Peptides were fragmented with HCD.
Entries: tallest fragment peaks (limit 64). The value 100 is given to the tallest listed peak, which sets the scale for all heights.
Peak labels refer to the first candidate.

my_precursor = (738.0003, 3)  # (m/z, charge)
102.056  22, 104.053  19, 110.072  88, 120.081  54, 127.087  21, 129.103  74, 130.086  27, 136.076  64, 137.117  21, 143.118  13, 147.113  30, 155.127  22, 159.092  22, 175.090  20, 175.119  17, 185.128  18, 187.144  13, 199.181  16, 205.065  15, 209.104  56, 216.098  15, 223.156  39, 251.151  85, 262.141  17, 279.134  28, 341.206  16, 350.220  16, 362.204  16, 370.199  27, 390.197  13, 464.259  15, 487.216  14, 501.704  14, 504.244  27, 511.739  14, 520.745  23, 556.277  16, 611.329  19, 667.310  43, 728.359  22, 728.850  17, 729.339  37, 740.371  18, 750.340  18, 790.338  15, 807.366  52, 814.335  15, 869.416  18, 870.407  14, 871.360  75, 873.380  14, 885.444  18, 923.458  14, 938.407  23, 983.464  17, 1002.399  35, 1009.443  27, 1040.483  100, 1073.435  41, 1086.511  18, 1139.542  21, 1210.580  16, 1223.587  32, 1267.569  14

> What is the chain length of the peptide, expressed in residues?
A total of 20 residues.

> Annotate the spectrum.
1040.48 b10+ | 110.07 immonium H | 871.36 y7+ | 129.10 y1-H2O+ | 136.08 immonium Y | 120.08 immonium F | 807.37 y7-CH4SO+ | 667.31 y5+ | 1073.44 y9+ | 1002.40 y8+ | 147.11 y1+ | 1009.44 y9-CH4SO+ | 504.24 y4+ | 130.09 y1-NH3+ | 938.41 y8-CH4SO+ | 520.75 b10++ | 102.06 immonium E | 1139.54 b11+ | 104.05 immonium M | 611.33 b5+ | 750.34 y6-CH4SO+ | 740.37 b6+ | 869.42 b7+ | 983.46 b9+ | 262.14 y2+ | 350.22 b3+ | 1210.58 b12+ | 464.26 b4+ | 205.07 int GM[+15.9949] | 814.34 y6+ | 511.74 b10-H2O++ | 501.70 y8++ | 487.22 y4-NH3+ | 390.20 y3+

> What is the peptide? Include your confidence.
LVHNFEEGGGVAMGM[+15.9949]YNQDK (almost certain, 98%)

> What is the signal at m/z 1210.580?
The m/z 1210.580 peak is b12+, meaning the first 12 residues (LVHNFEEGGGVA), charge 1+.

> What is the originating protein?
Isocitrate dehydrogenase [NADP] cytoplasmic (IDH1, O75874), residues 168 to 187.

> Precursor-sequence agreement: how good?
Error in ppm: +3.0 (calculated m/z 737.9981).